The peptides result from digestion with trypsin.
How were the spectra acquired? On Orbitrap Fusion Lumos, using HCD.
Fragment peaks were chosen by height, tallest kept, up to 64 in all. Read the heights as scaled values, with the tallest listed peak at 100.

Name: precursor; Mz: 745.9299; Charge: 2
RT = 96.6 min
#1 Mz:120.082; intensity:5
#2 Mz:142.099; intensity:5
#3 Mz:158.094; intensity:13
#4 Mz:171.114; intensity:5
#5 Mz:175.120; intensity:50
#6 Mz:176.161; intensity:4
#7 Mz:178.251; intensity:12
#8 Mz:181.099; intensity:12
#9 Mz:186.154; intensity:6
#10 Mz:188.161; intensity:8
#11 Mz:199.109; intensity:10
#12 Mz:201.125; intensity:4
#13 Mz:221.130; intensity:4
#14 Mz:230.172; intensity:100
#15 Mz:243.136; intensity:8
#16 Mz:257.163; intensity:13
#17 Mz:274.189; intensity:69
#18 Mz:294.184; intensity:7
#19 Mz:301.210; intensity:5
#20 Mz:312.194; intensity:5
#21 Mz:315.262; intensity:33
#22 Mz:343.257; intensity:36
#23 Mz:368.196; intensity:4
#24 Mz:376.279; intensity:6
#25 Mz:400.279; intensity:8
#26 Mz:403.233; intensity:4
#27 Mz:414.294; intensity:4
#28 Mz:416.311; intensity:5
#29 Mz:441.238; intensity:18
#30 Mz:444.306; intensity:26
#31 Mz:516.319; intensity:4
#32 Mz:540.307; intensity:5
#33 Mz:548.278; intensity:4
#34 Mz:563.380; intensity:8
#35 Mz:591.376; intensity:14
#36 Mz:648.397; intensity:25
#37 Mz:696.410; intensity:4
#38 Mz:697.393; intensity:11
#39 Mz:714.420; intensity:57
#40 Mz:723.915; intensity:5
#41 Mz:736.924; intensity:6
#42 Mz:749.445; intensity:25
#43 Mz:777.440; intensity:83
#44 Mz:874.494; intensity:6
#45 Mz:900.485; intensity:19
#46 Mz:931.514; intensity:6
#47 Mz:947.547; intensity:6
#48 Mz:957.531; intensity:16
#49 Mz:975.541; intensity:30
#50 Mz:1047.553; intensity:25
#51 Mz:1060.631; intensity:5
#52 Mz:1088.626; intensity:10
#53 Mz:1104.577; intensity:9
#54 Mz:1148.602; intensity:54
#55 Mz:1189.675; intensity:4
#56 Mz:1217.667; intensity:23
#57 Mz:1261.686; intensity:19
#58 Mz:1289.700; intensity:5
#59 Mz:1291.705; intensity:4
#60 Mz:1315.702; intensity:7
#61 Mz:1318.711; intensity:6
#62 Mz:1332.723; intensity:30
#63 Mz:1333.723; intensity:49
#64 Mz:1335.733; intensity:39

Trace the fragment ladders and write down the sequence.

The precursor has m/z 745.9299 and charge 2+, which gives a neutral mass of 1489.845 Da.

Start at 19.018 (water plus a proton) and follow the y series from the C-terminus:
y1 175.120: +156.102 = R
y2 274.189: +99.069 = V
y3 403.233: +129.044 = E
y4 516.319: +113.086 = L/I
y6 714.420: +198.101 = maybe P + T; order not shown
y 900.485: +186.065 = maybe W, or A + D, or E + G; order not shown
y 1047.553: +147.068 = F
y 1148.602: +101.049 = T
Final y -> MH+: 342.25 = L/I with the terminal +229.16

b ions: N-terminus first, starting mass one proton (1.007):
b1 343.257: +342.250 = L/I with the terminal +229.16
b2 444.306: +101.049 = T
b3 591.376: +147.070 = F
b4 648.397: +57.021 = G
b5 777.440: +129.043 = E
b6 874.494: +97.054 = P
b7 975.541: +101.047 = T
b8 1088.626: +113.085 = L/I
b9 1217.667: +129.041 = E
From: last b ion; to: whole peptide (MH+ - H2O); difference: 255.17 = maybe R + V; order not shown

Sequence matched: [TMT6plex]-LTFGEPTLEVR (theoretical mass 1489.834 Da). These steps cannot tell L from I.

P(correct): 0.99
Interpreted peaks:
175.120,y1
274.189,y2
403.233,y3
516.319,y4
714.420,y6
900.485,y8
1047.553,y9
1148.602,y10
343.257,b1
444.306,b2
591.376,b3
648.397,b4
777.440,b5
874.494,b6
975.541,b7
1088.626,b8
1217.667,b9
158.094,y1-NH3
257.163,y2-NH3
696.410,y6-H2O
697.393,y6-NH3
957.531,b7-H2O
315.262,a1
416.311,a2
563.380,a3
749.445,a5
947.547,a7
1060.631,a8
1189.675,a9
736.924,prec-H2O++
171.114,PT-CO internal
181.099,PT-H2O internal
199.109,PT internal
243.136,LE internal
294.184,PTL-H2O internal
312.194,PTL internal
441.238,EPTL internal
540.307,PTLEV internal
120.082,immonium F
230.172,tag ion